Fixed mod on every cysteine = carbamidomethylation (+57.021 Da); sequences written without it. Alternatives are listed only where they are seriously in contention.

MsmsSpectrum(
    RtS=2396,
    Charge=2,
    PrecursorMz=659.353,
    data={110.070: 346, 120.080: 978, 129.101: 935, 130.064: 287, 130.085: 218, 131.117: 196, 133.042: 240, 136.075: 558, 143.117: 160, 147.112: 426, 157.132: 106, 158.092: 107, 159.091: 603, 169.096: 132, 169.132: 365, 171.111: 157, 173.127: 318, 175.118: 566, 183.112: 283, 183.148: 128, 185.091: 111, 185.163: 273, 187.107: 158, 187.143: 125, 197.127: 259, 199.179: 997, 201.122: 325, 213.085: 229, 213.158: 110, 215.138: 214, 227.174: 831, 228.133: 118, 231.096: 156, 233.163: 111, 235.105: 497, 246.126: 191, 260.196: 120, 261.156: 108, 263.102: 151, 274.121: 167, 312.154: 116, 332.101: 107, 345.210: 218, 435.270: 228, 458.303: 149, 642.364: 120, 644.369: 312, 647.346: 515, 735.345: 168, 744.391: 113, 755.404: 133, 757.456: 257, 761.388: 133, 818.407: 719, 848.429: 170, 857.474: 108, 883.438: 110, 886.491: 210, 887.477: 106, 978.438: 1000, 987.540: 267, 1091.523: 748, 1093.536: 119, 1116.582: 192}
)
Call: LLLCGNPDFIR
Match probability: 99%
Other contenders: none
PTMs: only the fixed ones | Formula: C59H96N16O16S | Calculated mass: 1316.6911 Da | Share of listed intensity explained: 38% | Bond coverage: 7 of 10 | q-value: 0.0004 | Residues whose order the peaks leave open: P7-D8, F9-I10
Labelled peaks: y1 (175.118), y3 (435.270), y5 (647.346), y6 (761.388), y7 (818.407), y8 (978.438), y9 (1091.523), b2 (227.174), y1-NH3 (158.092), a2 (199.179), int(CGN) (332.101), immonium F (120.080), immonium C(cam) (133.042)

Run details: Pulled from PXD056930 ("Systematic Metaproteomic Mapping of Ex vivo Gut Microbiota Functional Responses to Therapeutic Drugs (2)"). Sample conditions: organism: human gut metagenome; material: feces (ex vivo cultured gut microbiota). enzyme=trypsin. The instrument in this experiment was Orbitrap Exploris 480; ions were fragmented by HCD.